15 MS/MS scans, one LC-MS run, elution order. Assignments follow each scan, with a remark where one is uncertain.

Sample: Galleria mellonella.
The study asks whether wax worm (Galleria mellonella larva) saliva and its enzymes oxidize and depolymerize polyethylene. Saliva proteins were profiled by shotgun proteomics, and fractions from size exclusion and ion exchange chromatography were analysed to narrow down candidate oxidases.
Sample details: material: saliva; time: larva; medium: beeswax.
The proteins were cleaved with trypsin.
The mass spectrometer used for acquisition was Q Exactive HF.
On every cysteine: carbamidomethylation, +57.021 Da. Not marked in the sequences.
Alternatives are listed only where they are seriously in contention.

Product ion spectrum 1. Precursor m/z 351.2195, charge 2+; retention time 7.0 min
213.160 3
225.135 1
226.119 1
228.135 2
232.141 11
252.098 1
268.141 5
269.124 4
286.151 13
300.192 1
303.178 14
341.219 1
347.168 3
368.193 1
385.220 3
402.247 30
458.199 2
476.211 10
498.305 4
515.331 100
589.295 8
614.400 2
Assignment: SLVVAGR
Estimated confidence: tentative, 60%
Alternative assignments: SVLVAGR, speculative, 25%
Peak annotations (best match): int. VAG 228.135, y2 232.141, y3-NH3 286.151, b3 300.192, y3 303.178, y4-NH3 385.220, y4 402.247, y6 614.400

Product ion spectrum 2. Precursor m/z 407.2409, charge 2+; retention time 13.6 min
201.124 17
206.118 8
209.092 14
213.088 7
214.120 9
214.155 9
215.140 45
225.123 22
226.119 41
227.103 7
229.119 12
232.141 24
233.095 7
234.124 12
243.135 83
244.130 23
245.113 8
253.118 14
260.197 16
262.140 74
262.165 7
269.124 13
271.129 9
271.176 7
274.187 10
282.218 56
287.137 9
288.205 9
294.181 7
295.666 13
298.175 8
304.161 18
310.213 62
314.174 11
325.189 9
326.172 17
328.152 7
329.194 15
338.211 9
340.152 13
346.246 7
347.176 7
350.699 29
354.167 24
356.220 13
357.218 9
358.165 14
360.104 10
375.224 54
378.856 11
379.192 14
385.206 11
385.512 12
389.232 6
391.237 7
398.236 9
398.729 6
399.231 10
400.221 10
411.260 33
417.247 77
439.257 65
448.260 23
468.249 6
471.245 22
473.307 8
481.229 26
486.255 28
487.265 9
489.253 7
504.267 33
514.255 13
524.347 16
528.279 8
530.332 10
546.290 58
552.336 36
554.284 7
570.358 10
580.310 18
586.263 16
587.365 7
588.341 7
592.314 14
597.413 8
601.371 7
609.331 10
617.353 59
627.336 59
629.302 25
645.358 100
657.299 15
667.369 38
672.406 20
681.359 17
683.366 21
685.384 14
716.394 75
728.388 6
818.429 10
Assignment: PVELIDK
Estimated confidence: speculative, 30%
Peak annotations: y2-H2O 244.130, y2-NH3 245.113, y2 262.140, a3 298.175, b3 326.172, y3-H2O 357.218, y3 375.224, parent-H2O 2+ 398.236, parent-NH3 2+ 398.729, a4 411.260, b4 439.257, a5 524.347, b5 552.336, y5 617.353, b6 667.369

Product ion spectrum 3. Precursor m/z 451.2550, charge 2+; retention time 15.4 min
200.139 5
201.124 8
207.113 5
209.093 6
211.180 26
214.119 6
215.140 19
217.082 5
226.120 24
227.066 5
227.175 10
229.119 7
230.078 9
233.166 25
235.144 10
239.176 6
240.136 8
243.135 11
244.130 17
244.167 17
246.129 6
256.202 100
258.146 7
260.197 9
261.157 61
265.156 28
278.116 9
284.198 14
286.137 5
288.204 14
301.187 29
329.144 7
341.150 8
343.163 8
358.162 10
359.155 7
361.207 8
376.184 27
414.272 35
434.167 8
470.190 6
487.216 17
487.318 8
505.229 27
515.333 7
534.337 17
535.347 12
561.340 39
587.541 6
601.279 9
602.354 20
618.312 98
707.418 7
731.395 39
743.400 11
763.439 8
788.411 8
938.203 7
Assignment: IDNVVVDK
Estimated confidence: speculative, 15%
Alternative assignments: LLGNEDLK, speculative, 10%
Peak annotations (best match): a2 201.124, b2 229.119, y2-H2O 244.130, b3 343.163, y3 361.207, y7 788.411

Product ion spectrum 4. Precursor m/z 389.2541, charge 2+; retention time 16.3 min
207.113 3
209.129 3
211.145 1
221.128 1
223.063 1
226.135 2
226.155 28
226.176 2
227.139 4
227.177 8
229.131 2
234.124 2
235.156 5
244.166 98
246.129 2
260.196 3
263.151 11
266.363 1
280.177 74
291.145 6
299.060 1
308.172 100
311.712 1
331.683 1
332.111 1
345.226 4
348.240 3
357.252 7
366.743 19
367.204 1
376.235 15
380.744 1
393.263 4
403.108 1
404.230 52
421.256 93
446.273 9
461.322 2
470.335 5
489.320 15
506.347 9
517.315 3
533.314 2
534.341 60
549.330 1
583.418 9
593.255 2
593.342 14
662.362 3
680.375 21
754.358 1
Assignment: unidentified

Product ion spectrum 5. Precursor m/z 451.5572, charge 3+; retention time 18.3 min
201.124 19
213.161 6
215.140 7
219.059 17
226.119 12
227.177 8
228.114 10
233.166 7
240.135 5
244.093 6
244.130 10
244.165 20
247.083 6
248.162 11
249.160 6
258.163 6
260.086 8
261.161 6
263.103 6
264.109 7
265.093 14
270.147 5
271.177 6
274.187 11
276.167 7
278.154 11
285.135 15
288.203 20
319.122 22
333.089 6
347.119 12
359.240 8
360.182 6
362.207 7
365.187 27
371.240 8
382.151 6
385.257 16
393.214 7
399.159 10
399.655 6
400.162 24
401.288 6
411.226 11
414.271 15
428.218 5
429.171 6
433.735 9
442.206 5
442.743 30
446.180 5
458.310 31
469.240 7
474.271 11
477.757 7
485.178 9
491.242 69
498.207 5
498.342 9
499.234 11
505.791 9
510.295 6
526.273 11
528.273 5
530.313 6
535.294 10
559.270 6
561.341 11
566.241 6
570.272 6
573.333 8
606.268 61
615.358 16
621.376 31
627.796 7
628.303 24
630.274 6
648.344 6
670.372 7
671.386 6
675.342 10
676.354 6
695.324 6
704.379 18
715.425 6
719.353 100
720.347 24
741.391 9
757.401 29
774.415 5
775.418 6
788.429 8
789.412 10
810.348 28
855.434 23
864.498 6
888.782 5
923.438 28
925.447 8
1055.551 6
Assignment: VSDKLDCGISMK
Estimated confidence: good, 90%
Modified residues: only the fixed ones
Cleavages seen: 7 of 11
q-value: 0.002
Taxon: Galleria mellonella
Peak annotations: y2 278.154, y3 365.187, y9 2+ 526.273, y5 535.294, y6 695.324, y7 810.348, y8 923.438

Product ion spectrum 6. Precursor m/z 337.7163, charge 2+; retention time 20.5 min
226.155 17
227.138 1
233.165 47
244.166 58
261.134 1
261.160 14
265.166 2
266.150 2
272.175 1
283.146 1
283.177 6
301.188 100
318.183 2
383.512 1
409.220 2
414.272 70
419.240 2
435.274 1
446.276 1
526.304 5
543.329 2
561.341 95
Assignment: unassigned

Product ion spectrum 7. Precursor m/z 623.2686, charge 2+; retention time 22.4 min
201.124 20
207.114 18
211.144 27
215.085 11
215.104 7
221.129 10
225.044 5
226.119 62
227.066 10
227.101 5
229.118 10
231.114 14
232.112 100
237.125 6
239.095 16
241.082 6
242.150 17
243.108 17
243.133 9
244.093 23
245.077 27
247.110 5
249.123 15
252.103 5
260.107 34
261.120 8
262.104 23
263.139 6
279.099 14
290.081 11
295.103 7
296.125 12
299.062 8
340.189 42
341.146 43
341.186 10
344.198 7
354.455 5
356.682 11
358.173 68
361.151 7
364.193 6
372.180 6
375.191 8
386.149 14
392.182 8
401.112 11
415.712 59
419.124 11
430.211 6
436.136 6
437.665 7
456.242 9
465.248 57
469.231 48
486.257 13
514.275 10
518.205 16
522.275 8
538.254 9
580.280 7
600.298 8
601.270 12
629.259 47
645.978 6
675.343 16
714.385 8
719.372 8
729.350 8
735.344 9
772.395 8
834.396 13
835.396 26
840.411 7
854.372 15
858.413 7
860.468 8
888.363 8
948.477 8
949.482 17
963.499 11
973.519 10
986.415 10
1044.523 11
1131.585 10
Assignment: CVPLEECPQN
Estimated confidence: fair, 70%
Peak annotations: a2 232.112, y2-H2O 243.108, y2-NH3 244.093, b2 260.107, y2 261.120, int. PLE 340.189, y3-NH3 341.146, y3 358.173, int. LEE 372.180, int. CPQ 386.149, int. EEC-H2O 401.112, int. EEC 419.124, int. PLEE 469.231, y4 518.205, int. PLEEC 629.259, b7 888.363

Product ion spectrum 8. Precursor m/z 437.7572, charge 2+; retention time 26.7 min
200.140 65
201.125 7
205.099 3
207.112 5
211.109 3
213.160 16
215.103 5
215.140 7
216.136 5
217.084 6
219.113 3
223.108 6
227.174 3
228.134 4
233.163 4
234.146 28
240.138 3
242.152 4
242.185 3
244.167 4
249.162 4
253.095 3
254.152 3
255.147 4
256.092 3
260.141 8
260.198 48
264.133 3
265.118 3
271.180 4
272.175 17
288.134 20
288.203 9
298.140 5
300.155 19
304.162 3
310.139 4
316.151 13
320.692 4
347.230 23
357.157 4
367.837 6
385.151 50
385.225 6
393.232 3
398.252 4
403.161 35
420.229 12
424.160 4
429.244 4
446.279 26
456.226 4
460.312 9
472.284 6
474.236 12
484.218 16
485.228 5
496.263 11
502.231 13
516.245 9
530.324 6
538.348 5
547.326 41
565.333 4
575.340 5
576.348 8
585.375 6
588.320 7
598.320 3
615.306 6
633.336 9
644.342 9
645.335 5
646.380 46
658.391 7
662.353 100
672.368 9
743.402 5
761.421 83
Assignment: IVDTWIK
Estimated confidence: good, 90%
Modified residues: none
Cleavages seen: 5 of 6
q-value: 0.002
Taxon: Galleria mellonella
Peak annotations: b2 213.160, y2-H2O 242.185, y2 260.198, int. VDT-H2O 298.140, int. VDT 316.151, int. DTW-H2O 385.151, int. DTW 403.161, parent-NH3 2+ 429.244, y3 446.279, int. VDTW 502.231, int. DTWI 516.245, y4 547.326, y5-H2O 644.342, y5 662.353, y6 761.421

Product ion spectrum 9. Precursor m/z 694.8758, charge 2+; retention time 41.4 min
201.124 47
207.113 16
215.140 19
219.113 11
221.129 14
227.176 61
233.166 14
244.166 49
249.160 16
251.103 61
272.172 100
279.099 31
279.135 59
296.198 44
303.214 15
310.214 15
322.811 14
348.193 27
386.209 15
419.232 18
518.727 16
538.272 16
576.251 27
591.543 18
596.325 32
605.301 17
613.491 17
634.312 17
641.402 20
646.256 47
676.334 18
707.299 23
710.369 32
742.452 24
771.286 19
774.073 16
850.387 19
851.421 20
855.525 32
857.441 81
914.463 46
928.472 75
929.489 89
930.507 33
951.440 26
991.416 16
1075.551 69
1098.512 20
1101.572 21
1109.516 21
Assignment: ISLFAFNGHLNR
Estimated confidence: good, 95%
Modified residues: none
Cleavages seen: 6 of 11
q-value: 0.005
Taxon: Galleria mellonella
Peak annotations: b2 201.124, b3-H2O 296.198, int. SLF 348.193, int. SLFA 419.232, y9 2+ 538.272, y5 596.325, y6 710.369, y7 857.441, y8 928.472, y9 1075.551

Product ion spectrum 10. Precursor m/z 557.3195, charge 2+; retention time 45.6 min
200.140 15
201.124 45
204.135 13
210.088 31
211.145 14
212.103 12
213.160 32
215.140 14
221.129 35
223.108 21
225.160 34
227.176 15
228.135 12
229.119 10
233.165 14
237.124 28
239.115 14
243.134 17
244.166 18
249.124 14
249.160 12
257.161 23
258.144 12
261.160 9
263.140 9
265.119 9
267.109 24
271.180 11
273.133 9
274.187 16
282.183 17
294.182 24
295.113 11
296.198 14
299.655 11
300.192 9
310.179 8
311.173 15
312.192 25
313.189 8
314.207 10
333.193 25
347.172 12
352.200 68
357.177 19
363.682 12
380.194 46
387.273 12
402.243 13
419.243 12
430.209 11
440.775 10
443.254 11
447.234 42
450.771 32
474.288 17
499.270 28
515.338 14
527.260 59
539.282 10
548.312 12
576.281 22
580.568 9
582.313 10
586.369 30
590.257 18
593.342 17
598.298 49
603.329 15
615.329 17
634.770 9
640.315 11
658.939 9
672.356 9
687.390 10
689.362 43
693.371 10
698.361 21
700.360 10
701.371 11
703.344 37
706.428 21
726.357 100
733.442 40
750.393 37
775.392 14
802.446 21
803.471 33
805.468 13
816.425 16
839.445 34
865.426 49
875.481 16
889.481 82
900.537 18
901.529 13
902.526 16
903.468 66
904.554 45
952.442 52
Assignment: no peptide assigned

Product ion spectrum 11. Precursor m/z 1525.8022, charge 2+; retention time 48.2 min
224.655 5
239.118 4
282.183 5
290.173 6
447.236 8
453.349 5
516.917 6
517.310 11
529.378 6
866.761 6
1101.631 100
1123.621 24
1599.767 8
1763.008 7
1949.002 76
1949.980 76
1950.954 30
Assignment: no confident match

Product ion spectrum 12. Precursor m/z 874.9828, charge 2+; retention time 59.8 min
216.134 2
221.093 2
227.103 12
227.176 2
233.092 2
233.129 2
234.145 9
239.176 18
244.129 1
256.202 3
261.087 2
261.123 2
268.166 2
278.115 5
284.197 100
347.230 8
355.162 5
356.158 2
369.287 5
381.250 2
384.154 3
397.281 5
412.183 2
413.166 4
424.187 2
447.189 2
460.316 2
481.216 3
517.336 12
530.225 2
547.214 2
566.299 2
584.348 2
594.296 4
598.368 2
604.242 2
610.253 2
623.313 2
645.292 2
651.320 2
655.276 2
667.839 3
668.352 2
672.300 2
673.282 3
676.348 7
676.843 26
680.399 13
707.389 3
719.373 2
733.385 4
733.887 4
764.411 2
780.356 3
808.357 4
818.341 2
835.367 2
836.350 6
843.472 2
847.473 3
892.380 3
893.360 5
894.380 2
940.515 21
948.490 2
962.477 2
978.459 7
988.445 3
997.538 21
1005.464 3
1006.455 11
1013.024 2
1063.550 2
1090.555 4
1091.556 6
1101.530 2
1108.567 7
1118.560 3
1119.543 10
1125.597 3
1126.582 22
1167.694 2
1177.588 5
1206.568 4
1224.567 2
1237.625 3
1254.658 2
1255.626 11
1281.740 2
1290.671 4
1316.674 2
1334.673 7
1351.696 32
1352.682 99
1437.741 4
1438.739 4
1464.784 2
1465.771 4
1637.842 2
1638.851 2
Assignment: GLIIPEQGPYYGILSK selected as M+1
Estimated confidence: good, 90%
Modified residues: none
Cleavages seen: 11 of 15
Peak annotations: y2-H2O 216.134, y2 234.145, a3 256.202, b3 284.197, y3 347.230, int. PEQ 355.162, a4 369.287, int. YYG 384.154, b4 397.281, int. PEQG 412.183, int. PYY 424.187, y4 460.316, y5 517.336, int. PYYGI 594.296, y12-NH3 2+ 667.839, int. PEQGPY 672.300, y12 2+ 676.348, y12 2+ isotope 676.843, y6 680.399, y7 843.472, y8 940.515, y9 997.538, y10-NH3 1108.567, y10 1125.597, y11-NH3 1237.625, y12-NH3 1334.673, y12 1351.696, y13 1464.784

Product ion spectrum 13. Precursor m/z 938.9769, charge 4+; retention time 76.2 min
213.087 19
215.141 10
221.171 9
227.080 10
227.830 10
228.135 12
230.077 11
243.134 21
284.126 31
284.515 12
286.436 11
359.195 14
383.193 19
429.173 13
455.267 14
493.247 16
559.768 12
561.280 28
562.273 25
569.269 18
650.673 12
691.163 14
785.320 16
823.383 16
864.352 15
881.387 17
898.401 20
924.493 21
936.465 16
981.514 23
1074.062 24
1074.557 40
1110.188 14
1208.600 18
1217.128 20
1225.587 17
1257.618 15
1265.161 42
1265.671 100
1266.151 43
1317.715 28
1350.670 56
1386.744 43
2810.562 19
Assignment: NDQAQNNLLNVPDAVWNGPTIKPFVALFDNYHK
Estimated confidence: good, 90%
Modified residues: none
Cleavages seen: 10 of 32
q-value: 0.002
Taxon: Galleria mellonella
Peak annotations: b2 230.077, int. PDA 284.126, int. VPDA 383.193, b4 429.173, y4 561.280, b7 785.320, y6 823.383, b8-NH3 881.387, b8 898.401, y7 936.465, y18 2+ 1074.062, y18 2+ isotope 1074.557, y22 2+ 1265.161, y22 2+ isotope 1265.671, y11 1350.670

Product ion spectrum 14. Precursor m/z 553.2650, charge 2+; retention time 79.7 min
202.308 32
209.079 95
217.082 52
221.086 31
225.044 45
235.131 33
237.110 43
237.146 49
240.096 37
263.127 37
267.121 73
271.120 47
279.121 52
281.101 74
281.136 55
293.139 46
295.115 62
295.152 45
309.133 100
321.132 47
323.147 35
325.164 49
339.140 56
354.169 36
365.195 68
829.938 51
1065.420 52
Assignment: unassigned

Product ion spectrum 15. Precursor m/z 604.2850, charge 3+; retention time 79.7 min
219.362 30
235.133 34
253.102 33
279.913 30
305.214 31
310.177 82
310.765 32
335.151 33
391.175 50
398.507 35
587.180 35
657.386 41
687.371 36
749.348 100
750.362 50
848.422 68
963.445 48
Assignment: FGWSDALADVEYFYK
Estimated confidence: good, 90%
Modified residues: none
Cleavages seen: 5 of 14
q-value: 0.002
Taxon: Galleria mellonella
Peak annotations: y2 310.177, b3 391.175, y5 749.348, y6 848.422, y7 963.445